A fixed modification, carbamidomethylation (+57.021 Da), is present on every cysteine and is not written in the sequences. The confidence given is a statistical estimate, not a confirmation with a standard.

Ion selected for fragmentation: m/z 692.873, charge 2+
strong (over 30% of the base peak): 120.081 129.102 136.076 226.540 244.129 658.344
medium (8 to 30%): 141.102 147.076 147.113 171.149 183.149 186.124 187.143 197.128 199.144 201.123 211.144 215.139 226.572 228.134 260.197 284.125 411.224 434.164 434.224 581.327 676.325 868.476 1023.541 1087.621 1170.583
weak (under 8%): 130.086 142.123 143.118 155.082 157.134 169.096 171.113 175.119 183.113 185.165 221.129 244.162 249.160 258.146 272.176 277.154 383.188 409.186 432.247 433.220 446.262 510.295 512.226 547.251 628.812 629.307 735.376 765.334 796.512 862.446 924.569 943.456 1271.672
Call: ITFDDVLAVTYK (confidence 0.99)
Formula: C65H101N13O20; Matched intensity: 36%; Species: Fervidobacterium pennivorans
Peak identities:
immonium F: 120.081
y1-H2O: 129.102
y1-NH3: 130.086
immonium Y: 136.076
y1: 147.113
a2: 187.143
b2-H2O: 197.128
b2: 215.139
y3: 411.224
y4: 510.295
y5: 581.327
y9: 1023.541
y10: 1170.583
y11: 1271.672

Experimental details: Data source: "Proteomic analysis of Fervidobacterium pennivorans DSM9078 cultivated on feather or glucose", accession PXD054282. In terms of species, the sample is from Fervidobacterium pennivorans DSM 9078. Sample details: strain: DSM 9078; genome: CP003260. Protein cleavage by trypsin. Data acquired on Orbitrap Exploris 480.